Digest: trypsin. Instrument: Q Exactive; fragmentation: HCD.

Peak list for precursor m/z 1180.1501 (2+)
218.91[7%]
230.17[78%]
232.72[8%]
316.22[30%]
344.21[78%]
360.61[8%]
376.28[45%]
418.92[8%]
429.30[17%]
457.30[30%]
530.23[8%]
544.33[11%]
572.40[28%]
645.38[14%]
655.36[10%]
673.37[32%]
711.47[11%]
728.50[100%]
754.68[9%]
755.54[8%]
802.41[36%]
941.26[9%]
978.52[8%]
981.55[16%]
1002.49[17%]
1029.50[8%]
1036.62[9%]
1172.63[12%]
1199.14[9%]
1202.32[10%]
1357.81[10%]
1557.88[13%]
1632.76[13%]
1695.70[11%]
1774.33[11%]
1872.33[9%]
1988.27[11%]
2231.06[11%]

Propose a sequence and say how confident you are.
[TMT6plex]-NLSEEAENTISVDRPVK[TMT6plex] (confident)

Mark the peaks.
230.17: cleaved tag
316.22: a1+
344.21: b1+
376.28: y1+
429.30: a2+
457.30: b2+
544.33: b3+
572.40: y3+
645.38: a4+
655.36: b4-H2O+
673.37: b4+
711.47: y4-NH3+
728.50: y4+
802.41: b5+
1002.49: b7+
1357.81: y10+
1557.88: y12+

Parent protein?
Calpain-3 (Capn3, Q64691), residues 579 to 595.

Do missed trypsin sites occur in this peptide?
The peptide contains none.

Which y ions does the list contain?
y1, y3, y4, y10 and y12.